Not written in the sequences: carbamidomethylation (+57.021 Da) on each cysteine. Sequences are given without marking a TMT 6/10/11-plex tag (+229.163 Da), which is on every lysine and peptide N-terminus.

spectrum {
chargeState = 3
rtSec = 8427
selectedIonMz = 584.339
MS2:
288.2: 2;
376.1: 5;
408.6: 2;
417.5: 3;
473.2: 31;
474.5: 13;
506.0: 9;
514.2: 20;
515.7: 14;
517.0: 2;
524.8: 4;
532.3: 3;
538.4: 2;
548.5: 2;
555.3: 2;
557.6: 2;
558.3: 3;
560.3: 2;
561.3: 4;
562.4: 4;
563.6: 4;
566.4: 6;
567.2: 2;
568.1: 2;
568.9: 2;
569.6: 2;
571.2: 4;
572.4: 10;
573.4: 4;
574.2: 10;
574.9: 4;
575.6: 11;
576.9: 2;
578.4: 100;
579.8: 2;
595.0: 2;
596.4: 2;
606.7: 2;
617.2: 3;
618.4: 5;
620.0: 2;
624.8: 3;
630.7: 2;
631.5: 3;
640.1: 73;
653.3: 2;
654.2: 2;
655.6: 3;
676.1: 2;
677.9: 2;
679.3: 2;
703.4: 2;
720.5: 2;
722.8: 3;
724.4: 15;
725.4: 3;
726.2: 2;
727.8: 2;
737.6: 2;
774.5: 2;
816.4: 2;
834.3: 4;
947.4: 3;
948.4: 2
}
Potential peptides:
- DFQTLLTETPK - 0.99
Mods: only the fixed ones
Molecular formula: C74[13C]8H133N15[15N]2O24
Theoretical neutral mass: 1749.9918 Da
Explained intensity: 60%
Bond coverage: 7 of 10
Protein: Prominin-1 (Prom1, O54990)
Residues: 201-211
Organism: Mus musculus
Observed mass: 1749.995 Da
Identified fragments: 376.1 [y1], 473.2 [y2], 474.5 [b6^2+], 515.7 [y7^2+ or b7-H2O^2+], 524.8 [b7^2+], 566.4 [y8^2+], 574.2 [y3], 578.4 [prec-H2O^3+], 640.1 [b9^2+], 703.4 [y4], 834.3 [b5], 947.4 [b6], 948.4 [b6 iso1]

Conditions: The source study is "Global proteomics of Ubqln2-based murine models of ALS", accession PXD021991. Species listed for the study: Homo sapiens and Mus musculus. Recorded for this sample: material: hippocampus; tmt channels: Ubqln2 knockout and wild type littermates mixed; method: TMT10-plex SPS-MS3, Orbitrap Fusion; fraction: 11. Proteins were cut into peptides with trypsin. Acquired with CID fragmentation. Fragment tolerance: 0.5 m/z.